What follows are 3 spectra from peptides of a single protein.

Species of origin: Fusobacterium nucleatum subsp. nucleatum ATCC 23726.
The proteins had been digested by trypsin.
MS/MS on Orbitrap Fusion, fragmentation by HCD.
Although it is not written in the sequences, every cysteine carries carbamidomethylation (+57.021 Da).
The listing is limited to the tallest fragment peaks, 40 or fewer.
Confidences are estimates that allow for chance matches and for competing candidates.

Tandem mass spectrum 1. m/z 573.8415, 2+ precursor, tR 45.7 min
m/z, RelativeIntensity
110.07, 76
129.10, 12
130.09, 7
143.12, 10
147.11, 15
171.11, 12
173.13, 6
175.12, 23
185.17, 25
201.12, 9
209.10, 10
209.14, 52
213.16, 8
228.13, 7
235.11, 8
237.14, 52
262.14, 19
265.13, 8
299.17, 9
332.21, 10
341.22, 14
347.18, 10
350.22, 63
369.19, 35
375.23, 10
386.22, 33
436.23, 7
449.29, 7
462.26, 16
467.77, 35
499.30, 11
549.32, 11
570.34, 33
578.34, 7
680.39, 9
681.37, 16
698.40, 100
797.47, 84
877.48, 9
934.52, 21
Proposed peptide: IVHVQAIPNR
Assignment confidence: very strong
Alternative assignments: none
Peak annotations: y_6 at 698.40, y_7 at 797.47, imm. H at 110.07, b_3 at 350.22, internal-VH at 237.14, internal-VH-CO at 209.14, y_8^2 at 467.77, y_3-NH3 at 369.19, y_5 at 570.34, y_3 at 386.22, a_2 at 185.17, y_1 at 175.12, y_8 at 934.52, y_6-NH3 at 681.37, y_4 at 499.30, b_3-H2O at 332.21, internal-VQA at 299.17, b_2 at 213.16, b_4 at 449.29, internal-VQ at 228.13, internal-HVQA at 436.23

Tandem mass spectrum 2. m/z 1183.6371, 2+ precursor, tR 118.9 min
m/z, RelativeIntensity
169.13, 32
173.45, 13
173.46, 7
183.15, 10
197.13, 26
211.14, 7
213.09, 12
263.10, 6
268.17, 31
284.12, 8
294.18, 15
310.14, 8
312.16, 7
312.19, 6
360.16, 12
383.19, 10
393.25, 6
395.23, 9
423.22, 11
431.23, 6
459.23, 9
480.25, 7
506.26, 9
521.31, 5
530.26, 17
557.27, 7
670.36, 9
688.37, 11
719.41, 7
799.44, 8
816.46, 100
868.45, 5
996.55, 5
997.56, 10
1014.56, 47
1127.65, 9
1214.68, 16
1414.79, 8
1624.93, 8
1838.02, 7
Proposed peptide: FDPVAPDPITVSLPTPPTFNIK
Assignment confidence: very strong
Alternative assignments: none
Peak annotations: y_7 at 816.46, y_9 at 1014.56, internal-PV-CO at 169.13, internal-PVA at 268.17, internal-PV at 197.13, b_5 at 530.26, y_11 at 1214.68, internal-PIT-H2O at 294.18, b_3 at 360.16, internal-DP at 213.09, internal-PDPI at 423.22, internal-DPVA at 383.19, internal-PI-CO at 183.15, internal-PPTFNI at 670.36, b_4 at 459.23, y_10 at 1127.65, y_13 at 1414.79, internal-PDP at 310.14, y_7-NH3 at 799.44, y_15 at 1624.93, internal-APD at 284.12, y_6 at 719.41, internal-PI at 211.14, internal-PVAPD at 480.25, internal-DPV at 312.16, internal-PPTFN at 557.27, a_4 at 431.23, b_2 at 263.10, internal-PIT at 312.19, y_9-H2O at 996.55, y_4 at 521.31

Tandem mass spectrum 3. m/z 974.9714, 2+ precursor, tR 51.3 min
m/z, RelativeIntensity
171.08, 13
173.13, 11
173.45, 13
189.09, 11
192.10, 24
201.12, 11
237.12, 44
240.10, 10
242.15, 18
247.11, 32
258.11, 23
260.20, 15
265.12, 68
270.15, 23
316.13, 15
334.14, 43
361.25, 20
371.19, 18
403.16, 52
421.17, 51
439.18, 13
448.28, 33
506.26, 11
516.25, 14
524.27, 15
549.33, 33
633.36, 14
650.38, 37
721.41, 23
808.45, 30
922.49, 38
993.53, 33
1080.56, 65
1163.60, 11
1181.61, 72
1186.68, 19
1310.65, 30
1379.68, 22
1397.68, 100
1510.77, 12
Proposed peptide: YTSSISETSANSATTSTIK
Assignment confidence: very strong
Alternative assignments: none
Peak annotations: y_14 at 1397.68, y_12 at 1181.61, b_2 at 265.12, y_11 at 1080.56, b_4-H2O at 421.17, a_2 at 237.12, b_3-H2O at 334.14, y_9 at 922.49, y_6 at 650.38, y_5 at 549.33, y_10 at 993.53, y_4 at 448.28, b_2-H2O at 247.11, y_13 at 1310.65, y_8 at 808.45, y_7 at 721.41, y_14-H2O at 1379.68, y_3 at 361.25, y_2 at 260.20, b_4 at 439.18, internal-TS-H2O at 171.08, y_15 at 1510.77, internal-TS at 189.09, internal-SI at 201.12, internal-SI-CO at 173.13, y_12-H2O at 1163.60

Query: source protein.
Autotransporter domain-containing protein (HMPREF0397_1624, D5REI9).